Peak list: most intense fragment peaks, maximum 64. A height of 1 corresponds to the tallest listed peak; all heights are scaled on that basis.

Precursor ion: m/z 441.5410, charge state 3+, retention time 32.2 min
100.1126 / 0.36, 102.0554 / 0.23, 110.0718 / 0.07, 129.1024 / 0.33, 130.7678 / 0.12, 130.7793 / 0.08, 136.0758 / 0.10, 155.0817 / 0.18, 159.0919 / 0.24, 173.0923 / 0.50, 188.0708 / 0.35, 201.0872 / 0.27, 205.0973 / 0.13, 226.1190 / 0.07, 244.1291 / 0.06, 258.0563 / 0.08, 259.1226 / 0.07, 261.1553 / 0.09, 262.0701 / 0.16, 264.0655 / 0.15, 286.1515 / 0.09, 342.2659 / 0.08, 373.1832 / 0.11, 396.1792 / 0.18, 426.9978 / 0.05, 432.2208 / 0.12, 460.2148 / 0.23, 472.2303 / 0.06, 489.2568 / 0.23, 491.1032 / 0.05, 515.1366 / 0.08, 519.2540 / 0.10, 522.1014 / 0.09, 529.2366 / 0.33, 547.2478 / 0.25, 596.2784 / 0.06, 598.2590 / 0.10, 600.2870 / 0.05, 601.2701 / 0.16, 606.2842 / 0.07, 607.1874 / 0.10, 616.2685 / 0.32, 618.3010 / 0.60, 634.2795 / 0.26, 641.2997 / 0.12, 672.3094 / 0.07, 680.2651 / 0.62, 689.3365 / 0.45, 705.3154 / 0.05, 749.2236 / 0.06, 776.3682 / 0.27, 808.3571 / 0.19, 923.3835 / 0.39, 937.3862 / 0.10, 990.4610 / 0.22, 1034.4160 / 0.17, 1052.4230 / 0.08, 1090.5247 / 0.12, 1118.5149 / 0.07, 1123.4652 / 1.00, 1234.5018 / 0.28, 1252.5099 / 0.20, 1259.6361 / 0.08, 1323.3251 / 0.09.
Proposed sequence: RESSSSAERQW 99%
Modified residues: none; Formula: C53H83N19O21; Precursor mass error: +0.1 ppm; Bonds covered: 9 of 10; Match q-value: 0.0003; From protein: Tensin-3 (TNS3, Q68CZ2); Taxon: Homo sapiens
Explained peaks: 102.0554 imm. E, 159.0919 imm. W, 205.0973 y1, 286.1515 b2, 373.1832 b3, 432.2208 a4, 460.2148 b4, 472.2303 y3-17, 489.2568 y3, 519.2540 a5, 529.2366 b5-18, 547.2478 b5, 600.2870 y4-18, 601.2701 y4-17, 606.2842 a6, 616.2685 b6-18, 618.3010 y4, 634.2795 b6, 672.3094 y5-17, 689.3365 y5, 705.3154 b7, 776.3682 y6, 990.4610 b9, 1090.5247 a10, 1118.5149 b10

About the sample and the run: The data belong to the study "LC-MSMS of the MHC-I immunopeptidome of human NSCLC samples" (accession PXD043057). This sample is of Homo sapiens origin. Conditions of this sample: material: lung tumor tissue; clinical group: non-small cell lung carcinoma; extract: MHC class I immunoprecipitation (W6/32), eluted peptides. These peptides were analyzed without prior protease digestion. Measurements were performed with orbitrap as the instrument.